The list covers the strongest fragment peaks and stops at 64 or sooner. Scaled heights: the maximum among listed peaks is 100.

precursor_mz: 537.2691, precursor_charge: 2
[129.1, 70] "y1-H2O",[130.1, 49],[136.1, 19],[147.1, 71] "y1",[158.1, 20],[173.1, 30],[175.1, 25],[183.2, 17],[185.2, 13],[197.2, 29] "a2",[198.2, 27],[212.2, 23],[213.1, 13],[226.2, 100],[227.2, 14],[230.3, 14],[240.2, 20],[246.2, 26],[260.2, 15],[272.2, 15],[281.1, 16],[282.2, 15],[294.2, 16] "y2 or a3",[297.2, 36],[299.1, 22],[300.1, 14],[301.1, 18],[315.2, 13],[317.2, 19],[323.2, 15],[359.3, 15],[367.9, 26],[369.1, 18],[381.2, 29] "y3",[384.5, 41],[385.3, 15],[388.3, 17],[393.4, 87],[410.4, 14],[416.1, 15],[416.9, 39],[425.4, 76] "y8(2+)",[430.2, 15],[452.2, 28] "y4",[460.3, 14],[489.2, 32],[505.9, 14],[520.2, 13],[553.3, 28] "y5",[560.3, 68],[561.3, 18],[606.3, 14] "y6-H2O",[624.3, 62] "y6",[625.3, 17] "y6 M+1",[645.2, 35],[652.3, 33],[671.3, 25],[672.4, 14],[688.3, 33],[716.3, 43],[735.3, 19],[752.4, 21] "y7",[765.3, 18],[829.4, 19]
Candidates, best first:
#1 [Ammonia-loss]-QIPQATASM[Oxidation]K, probability 99%
Molecular formula: C45H76N12O16S | Precursor mass error: +1.3 ppm | Backbone bonds with an ion: 7 of 9 | Order taken from the database: Q1-I2, S8-M9

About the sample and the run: Biological source: Mus musculus. For these measurements the instrument was Orbitrap Fusion Lumos. Fragment masses are of low resolution, good to about 0.5 m/z.